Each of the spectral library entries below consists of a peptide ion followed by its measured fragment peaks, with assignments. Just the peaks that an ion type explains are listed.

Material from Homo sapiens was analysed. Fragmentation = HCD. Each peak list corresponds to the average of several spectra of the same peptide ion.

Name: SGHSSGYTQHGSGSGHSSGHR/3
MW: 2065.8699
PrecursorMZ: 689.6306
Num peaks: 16
195.0883 436 internal-GH
225.0974 445 internal-HS
264.1088 516 b3-H2O
282.1199 930 b3
369.1499 314 b4
513.2259 364 y11++
543.2631 336 y5
581.7577 405 y12++
665.7663 459 b14++
683.6232 250 precursor-H2O+++
881.4000 259 y9
884.8747 306 y18-NH3++
893.3839 947 y18++
968.4254 330 y10
1025.4456 999 y11
1162.5107 382 y12
Est. probability: 0.99

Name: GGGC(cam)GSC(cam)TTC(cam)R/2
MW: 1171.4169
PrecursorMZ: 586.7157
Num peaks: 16
112.0871 57 immonium R-NH3
133.0432 761 immonium C(cam)
172.0720 61 b3
175.1192 256 y1
287.0816 77 internal-C(cam)GS-H2O
305.0923 106 internal-C(cam)GS
317.1397 76 y2-H2O
318.1236 85 y2-NH3
335.1504 387 y2
436.1984 178 y3
537.2460 256 y4
697.2767 479 y5
784.3085 369 y6
823.3203 110 y7-H2O
841.3302 999 y7
1001.3610 67 y8
Est. probability: 0.99

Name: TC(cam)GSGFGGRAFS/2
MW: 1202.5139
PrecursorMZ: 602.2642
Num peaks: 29
112.0866 12 immonium R-NH3
120.0805 54 immonium F
133.0427 81 immonium C(cam)
218.0591 45 internal-C(cam)G
234.0903 112 a2
253.1183 16 y2
262.0853 264 b2
301.0969 11 b3-H2O
305.0914 32 internal-C(cam)GS
319.1069 54 b3
388.1287 16 b4-H2O
406.1399 20 b4
445.1502 16 b5-H2O
537.2782 54 y5
542.7347 21 y11-H2O++
551.7415 22 y11++
592.2201 12 b6-H2O
593.2610 11 precursor-H2O++
594.2997 320 y6
741.3681 137 y7
780.3810 12 y8-H2O
798.3894 320 y8
867.4112 16 y9-H2O
885.4214 250 y9
924.4315 80 y10-H2O
942.4429 999 y10
951.4139 11 b10
1102.4753 34 y11
1103.4769 40 y11 isotope
Est. probability: 0.99